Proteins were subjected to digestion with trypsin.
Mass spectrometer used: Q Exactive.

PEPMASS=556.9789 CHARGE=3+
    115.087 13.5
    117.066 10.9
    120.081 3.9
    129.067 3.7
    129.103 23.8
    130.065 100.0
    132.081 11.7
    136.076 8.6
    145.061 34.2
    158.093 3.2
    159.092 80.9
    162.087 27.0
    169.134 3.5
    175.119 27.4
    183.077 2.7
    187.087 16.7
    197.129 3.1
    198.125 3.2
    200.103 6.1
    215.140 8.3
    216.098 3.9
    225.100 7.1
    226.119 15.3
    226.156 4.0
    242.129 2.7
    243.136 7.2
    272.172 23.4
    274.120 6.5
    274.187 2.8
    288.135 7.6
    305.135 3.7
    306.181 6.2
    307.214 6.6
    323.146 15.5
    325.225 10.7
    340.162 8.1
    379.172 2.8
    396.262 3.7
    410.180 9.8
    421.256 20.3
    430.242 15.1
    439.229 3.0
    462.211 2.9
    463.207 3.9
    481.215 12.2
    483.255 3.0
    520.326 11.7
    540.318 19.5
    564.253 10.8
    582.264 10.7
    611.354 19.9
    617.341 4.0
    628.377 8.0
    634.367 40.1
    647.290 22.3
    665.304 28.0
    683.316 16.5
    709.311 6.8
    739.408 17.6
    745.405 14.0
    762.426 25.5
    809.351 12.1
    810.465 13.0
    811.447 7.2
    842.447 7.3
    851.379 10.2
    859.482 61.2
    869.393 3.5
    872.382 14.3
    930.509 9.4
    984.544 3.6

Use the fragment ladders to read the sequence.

The precursor at m/z 556.9789, charge 3+, has a neutral mass of 1667.915 Da.

y series, reading in from the C-terminus, initial value water plus a proton (19.018):
y1 175.119: +156.101 = R
y2 274.187: +99.068 = V
y3 421.256: +147.069 = F
y4 520.326: +99.070 = V
y5 634.367: +114.041 = N
y6 762.426: +128.059 = Q
y7 859.482: +97.056 = P
y8 930.509: +71.027 = A
From the last y ion to the intact peptide (MH+): 738.41 = a gap, not read here

b ions: N-terminus first, starting mass one proton (1.007):
b2 226.156: +225.149 = maybe K + P; order not shown
b3 325.225: +99.069 = V
b5 540.318: +215.093 = maybe N + T, or Q + S; order not shown
b6 611.354: +71.036 = A
b7 739.408: +128.054 = Q

The steps fix {225.149}V{215.093}AQAPQNVFVR, where a mass stands for residues that they leave open.

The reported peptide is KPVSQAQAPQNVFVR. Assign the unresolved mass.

Gap 225.149 -> KP (225.148)
Gap 215.093 -> SQ (215.091)
Peptide mass: 1667.911 Da (calculated).

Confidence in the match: 99%
Annotation: 175.119 (y1), 274.187 (y2), 421.256 (y3), 520.326 (y4), 634.367 (y5), 762.426 (y6), 859.482 (y7), 430.242 (y7 2+), 930.509 (y8), 226.156 (b2), 325.225 (b3), 540.318 (b5), 611.354 (b6), 306.181 (b6 2+), 739.408 (b7), 158.093 (y1-NH3), 617.341 (y5-NH3), 745.405 (y6-NH3), 842.447 (y7-NH3), 307.214 (b3-H2O), 340.162 (PQN internal), 439.229 (PQNV internal), 483.255 (PVSQA internal), 120.081 (F immonium)